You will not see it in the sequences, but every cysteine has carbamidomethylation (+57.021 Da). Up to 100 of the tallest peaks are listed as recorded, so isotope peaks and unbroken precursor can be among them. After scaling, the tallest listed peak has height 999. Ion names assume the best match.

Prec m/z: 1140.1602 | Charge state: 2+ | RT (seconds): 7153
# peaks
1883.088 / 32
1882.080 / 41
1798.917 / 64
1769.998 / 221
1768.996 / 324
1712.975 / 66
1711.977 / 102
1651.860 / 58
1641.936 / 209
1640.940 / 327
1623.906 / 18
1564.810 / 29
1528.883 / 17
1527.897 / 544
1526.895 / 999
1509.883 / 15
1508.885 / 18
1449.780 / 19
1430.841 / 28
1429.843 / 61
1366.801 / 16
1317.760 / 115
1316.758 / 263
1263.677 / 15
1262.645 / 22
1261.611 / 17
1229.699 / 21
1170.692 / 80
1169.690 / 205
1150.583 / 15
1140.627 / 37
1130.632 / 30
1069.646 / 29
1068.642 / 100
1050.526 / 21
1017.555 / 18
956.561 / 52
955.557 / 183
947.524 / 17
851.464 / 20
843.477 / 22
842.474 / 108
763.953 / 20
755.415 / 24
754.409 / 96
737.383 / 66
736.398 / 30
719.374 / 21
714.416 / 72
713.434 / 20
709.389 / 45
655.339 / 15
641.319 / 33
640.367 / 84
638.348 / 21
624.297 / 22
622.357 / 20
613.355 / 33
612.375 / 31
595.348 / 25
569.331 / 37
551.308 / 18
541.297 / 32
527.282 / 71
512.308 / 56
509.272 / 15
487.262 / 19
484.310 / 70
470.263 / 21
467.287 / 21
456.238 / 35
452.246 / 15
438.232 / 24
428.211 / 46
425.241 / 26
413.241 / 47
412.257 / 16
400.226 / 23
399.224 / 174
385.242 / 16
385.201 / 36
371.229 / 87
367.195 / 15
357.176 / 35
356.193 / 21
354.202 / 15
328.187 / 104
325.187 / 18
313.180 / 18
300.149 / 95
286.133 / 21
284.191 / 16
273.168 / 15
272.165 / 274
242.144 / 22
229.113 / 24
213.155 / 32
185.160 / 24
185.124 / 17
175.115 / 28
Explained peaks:
b4: 399.224
b3: 328.187
b8: 754.409
a4: 371.229
b7: 640.367
a5: 484.310
b8-NH3: 737.383
b5: 512.308
b6: 569.331
a7: 612.375
b8-H2O: 736.398
b8 13C: 755.415
b4 13C: 400.226
b9: 851.464
b7-H2O: 622.357
y6: 713.434
y13-NH3: 1508.885
b10-NH3: 947.524
y13-NH3 13C: 1509.883
Suggested sequence: VLDALGANPIFTILQTQLVPR - probable, 90%
PTMs: none; Formula: C105H175N27O29; Theoretical neutral mass: 2278.3049 Da; From protein: Coenzyme PQQ synthesis protein B (pqqB, A0ABX6ELL0); Precursor neutral mass: 2278.306 Da

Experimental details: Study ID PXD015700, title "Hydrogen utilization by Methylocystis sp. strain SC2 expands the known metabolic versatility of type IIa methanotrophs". Sampled organism(s): Methylocystis hydrogenophila. Sample conditions: strain: SC2; material: cells. Digestion of the proteins employed trypsin. Data were collected on Q Exactive.